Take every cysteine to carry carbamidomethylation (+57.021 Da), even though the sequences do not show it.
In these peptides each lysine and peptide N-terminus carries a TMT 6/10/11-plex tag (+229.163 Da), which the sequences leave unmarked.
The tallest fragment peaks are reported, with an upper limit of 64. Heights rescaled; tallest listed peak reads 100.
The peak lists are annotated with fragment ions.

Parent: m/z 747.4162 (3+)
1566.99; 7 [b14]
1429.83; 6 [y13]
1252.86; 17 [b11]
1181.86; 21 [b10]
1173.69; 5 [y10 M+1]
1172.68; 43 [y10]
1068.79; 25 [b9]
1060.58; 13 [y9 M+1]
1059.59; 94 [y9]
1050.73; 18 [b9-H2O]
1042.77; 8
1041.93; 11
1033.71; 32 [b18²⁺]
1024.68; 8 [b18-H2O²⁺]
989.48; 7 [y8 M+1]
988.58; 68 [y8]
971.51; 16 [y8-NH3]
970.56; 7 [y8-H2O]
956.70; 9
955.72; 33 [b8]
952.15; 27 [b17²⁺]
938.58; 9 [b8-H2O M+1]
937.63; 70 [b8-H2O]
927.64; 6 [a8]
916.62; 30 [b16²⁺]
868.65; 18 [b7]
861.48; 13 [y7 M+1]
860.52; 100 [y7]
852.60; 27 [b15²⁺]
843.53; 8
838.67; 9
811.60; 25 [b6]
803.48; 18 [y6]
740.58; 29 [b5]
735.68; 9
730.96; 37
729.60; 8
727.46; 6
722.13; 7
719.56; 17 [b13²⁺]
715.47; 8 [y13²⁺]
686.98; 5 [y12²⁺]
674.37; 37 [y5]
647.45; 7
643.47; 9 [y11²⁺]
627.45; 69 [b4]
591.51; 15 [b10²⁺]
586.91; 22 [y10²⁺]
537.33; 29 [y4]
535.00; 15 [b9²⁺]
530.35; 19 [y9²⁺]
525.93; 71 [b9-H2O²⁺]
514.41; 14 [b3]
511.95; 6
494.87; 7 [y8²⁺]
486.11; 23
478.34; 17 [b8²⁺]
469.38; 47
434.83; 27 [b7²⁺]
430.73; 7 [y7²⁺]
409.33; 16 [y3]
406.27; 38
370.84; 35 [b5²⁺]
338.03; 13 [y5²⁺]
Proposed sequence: VNALLAGSLLAQGEHQAYR - 0.99
Modified residues: only the fixed ones | Cleavages seen: 16 of 18 | Neutral mass: 2239.227 Da | Order taken from the database: V1-A3

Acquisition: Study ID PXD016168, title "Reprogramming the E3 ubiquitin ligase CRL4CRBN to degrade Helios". Organism of origin: Homo sapiens. Sample conditions: run type: fraction series; strain: Jurkat; material: cells; health: T-cell acute lymphoblastic leukemia cell line; time: 4 hours; tmt channels: vehicle (DMSO) x3, ALV1 1 µM, ALV2 1 µM; fraction: 21. The enzyme used for digestion was trypsin. The spectra come from Orbitrap Fusion Lumos, and fragmentation was by CID. Expect fragment mass errors of up to 0.5 m/z.